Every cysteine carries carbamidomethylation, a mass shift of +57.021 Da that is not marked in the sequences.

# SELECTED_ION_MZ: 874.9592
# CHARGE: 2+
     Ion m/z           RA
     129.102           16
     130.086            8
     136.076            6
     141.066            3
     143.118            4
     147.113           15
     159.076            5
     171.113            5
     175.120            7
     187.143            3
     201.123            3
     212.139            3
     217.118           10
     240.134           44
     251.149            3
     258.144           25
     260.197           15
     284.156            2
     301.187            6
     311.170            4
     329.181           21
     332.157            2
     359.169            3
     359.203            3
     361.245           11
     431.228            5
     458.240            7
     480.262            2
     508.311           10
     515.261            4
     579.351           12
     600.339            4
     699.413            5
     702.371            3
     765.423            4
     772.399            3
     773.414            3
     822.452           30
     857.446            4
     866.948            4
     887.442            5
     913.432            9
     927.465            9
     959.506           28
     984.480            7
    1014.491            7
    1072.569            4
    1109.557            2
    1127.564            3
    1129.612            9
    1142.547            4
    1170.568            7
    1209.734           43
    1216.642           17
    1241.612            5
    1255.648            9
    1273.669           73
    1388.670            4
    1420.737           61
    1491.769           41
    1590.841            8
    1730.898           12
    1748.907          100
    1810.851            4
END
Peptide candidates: {"GTVAFGSGLHGWAFTLK": "99%"}
Modifications: none | Formula: C83H121N21O21 | Calculated monoisotopic mass: 1747.9046 Da | Error: -0.4 ppm | Intensity explained: 80% | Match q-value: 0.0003 | Source protein: Tr-type G domain-containing protein (NEMVEDRAFT_v1g162182, A7RSB9)
Annotated peaks: 129.10 y1-H2O+; 130.09 y1-NH3+; 141.07 b2-H2O+; 143.12 int. VA-CO; 147.11 y1+; 159.08 b2+; 171.11 int. VA; 201.12 int. TV; 240.13 b3-H2O+; 251.15 int. LH; 258.14 b3+; 260.20 y2+; 301.19 a4+; 311.17 b4-H2O+; 329.18 b4+; 361.25 y3+; 458.24 b5-H2O+; 480.26 y8++; 508.31 y4+; 515.26 b6-H2O+; 579.35 y5+; 765.42 y6+; 772.40 b9-H2O+; 822.45 y7+; 927.47 b10+; 959.51 y8+; 984.48 b11+; 1129.61 y10+; 1170.57 b12+; 1216.64 y11+; 1241.61 b13+; 1255.65 y12-H2O+; 1273.67 y12+; 1388.67 b14+; 1420.74 y13+; 1491.77 y14+; 1590.84 y15+; 1748.91 precursor+

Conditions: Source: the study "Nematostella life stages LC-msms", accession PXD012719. The sample derives from Nematostella vectensis. The protease used was trypsin. Mass spectrometer used: Q Exactive. Processing: isotope clusters collapsed and converted to charge 1; other peaks left as measured.